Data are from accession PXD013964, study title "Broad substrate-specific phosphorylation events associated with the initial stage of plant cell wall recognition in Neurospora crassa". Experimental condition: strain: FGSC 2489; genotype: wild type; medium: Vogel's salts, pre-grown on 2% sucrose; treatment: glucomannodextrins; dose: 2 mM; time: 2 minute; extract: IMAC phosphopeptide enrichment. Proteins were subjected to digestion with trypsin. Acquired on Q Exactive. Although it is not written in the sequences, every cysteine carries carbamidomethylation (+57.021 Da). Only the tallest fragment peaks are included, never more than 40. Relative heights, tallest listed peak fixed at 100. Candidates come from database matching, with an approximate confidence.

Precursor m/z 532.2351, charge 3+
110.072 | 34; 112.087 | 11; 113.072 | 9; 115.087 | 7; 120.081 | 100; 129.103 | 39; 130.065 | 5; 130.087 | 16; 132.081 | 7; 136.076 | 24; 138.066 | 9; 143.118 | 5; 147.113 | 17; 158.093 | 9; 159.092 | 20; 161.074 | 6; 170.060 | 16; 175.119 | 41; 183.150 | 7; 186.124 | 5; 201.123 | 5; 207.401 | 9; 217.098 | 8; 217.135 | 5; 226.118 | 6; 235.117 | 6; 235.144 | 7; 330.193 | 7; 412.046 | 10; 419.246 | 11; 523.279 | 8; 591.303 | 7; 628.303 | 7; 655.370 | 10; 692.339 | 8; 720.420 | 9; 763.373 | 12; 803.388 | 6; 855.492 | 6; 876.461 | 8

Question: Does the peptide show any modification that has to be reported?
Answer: No.

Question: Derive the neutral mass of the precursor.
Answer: From (m/z − 1.00728) × 3 we get 1593.683 Da.

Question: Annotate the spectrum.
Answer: 175.119 is y1 +R, 419.246 is y3 +ML, 591.303 is y5 +GD, 692.339 is y6 +T, 763.373 is y7 +A, 876.461 is y8 +L, 158.093 is y1-NH3, 110.072 is immonium H, 112.087 is immonium R-NH3, 120.081 is immonium F

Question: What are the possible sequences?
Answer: FNCCHLATGDMLR, 99%

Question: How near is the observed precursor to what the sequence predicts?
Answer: Compared with the calculated m/z (532.2356), the error amounts to -1.0 ppm.

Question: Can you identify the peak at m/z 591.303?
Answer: You are looking at y5 at m/z 591.303, which corresponds to the last 5 residues (GDMLR), charge 1+.